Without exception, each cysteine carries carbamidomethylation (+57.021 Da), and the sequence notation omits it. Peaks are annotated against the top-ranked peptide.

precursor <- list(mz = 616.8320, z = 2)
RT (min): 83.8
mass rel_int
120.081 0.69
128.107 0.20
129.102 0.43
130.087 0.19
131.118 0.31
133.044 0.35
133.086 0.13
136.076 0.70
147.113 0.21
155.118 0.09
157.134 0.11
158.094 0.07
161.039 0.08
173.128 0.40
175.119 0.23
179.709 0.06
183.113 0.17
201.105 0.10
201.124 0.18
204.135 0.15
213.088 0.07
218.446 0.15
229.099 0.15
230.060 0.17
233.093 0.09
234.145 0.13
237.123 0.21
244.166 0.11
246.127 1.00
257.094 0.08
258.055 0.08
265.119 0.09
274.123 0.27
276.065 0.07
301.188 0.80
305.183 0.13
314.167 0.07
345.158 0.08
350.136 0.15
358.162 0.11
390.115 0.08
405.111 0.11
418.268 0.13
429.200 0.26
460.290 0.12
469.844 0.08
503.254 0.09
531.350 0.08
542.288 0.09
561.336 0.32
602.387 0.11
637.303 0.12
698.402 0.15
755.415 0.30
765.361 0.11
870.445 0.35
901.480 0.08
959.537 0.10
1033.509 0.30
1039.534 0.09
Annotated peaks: 147.11 is y1 +K, 234.15 is y2 +S, 305.18 is y3 +A, 418.27 is y4 +I, 531.35 is y5 +I, 602.39 is y6 +A, 959.54 is y9 +DEI, 274.12 is b2 +LC, 129.10 is y1-H2O, 130.09 is y1-NH3, 246.13 is a2, 133.04 is imm. C(cam)
Peptide call: LCDEIAIIASK
Confidence in the match: almost certain
Runners-up: none found
Mods: only the fixed ones
Mass error: +1.0 ppm
Share of listed intensity explained: 26%
Measured neutral mass: 1231.649 Da
Stretches of unproven order: L1-C2, D3-I5

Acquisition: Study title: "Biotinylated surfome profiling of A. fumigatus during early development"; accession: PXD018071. The specimen is from Aspergillus fumigatus CEA10. Digestion of the proteins employed trypsin. Instrument used: Q Exactive HF.